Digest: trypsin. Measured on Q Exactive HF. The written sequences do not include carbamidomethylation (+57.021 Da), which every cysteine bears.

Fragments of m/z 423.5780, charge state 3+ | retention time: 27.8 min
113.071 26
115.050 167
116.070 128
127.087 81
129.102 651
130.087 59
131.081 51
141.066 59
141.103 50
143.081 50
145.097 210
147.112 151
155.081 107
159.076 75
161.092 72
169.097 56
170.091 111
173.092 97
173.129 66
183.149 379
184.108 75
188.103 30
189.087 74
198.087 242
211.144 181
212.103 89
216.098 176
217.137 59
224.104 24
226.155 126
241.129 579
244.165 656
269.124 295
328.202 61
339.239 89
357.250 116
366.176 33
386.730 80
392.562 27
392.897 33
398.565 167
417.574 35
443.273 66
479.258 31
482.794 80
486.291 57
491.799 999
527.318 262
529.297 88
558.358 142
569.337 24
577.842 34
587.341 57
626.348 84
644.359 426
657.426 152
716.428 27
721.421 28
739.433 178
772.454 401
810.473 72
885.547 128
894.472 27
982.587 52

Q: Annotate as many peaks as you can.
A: 147.112 y1; 244.165 y2; 357.250 y3; 486.291 y4; 587.341 y5; 644.359 y6; 772.454 y7; 386.730 y7++; 885.547 y8; 443.273 y8++; 982.587 y9; 491.799 y9++; 527.318 y10++; 577.842 y11++; 115.050 b2; 216.098 b3; 129.102 y1-H2O; 130.087 y1-NH3; 226.155 y2-H2O; 339.239 y3-H2O; 626.348 y6-H2O; 482.794 y9-H2O++; 198.087 b3-H2O; 269.124 b4-H2O; 366.176 b5-H2O; 479.258 b6-H2O; 894.472 b10-H2O; 188.103 a3; 417.574 p-H2O+++; 131.081 int GT-CO; 141.066 int GT-H2O; 141.103 int AP-CO; 145.097 int TA-CO; 155.081 int TA-H2O; 159.076 int GT; 169.097 int AP; 173.092 int TA; 183.149 int PL-CO; 211.144 int PL

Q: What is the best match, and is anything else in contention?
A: GGTAPLKGTELPK
Estimated confidence: almost certain
Lower-ranked matches: none found